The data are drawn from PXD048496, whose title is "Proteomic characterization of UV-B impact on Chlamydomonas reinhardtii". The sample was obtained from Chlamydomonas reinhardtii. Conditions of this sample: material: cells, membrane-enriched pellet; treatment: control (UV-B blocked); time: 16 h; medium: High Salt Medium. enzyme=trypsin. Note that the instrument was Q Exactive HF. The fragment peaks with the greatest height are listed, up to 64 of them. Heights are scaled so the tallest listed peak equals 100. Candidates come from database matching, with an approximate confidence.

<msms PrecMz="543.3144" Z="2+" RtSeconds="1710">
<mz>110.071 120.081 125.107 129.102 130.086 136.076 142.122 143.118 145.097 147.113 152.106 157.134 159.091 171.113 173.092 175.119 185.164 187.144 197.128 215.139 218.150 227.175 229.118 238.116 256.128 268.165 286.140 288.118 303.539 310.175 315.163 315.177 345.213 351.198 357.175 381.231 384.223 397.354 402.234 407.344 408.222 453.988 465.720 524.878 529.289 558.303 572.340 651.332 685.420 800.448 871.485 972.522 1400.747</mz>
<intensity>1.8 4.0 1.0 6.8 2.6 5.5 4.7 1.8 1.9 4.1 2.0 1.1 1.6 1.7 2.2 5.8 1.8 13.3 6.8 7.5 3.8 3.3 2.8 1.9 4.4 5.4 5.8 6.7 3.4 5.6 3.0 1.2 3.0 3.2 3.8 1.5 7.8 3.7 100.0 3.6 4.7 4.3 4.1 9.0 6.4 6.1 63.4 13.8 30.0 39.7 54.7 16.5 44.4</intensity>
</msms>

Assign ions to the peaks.
147.11 [y_1 +K]; 218.15 [y_2 +A]; 402.23 [y_4 +PS]; 572.34 [y_6 +GL]; 685.42 [y_7 +I]; 800.45 [y_8 +D]; 871.49 [y_9 +A]; 972.52 [y_10 +T]; 215.14 [b_2 +LT]; 129.10 [y_1-H2O]; 130.09 [y_1-NH3]; 384.22 [y_4-H2O]; 197.13 [b_2-H2O]; 268.17 [b_3-H2O]; 187.14 [a_2]; 143.12 [int(IG-CO)]; 145.10 [int(TA-CO)]; 171.11 [int(IG)]; 173.09 [int(TA)]; 229.12 [int(DI)]; 238.12 [int(PSA-H2O)]; 256.13 [int(PSA)]; 286.14 [int(DIG)]; 288.12 [int(TAD)]; 357.18 [int(ADIG)]

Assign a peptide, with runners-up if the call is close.
LTADIGLPSAK, secure

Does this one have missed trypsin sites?
None.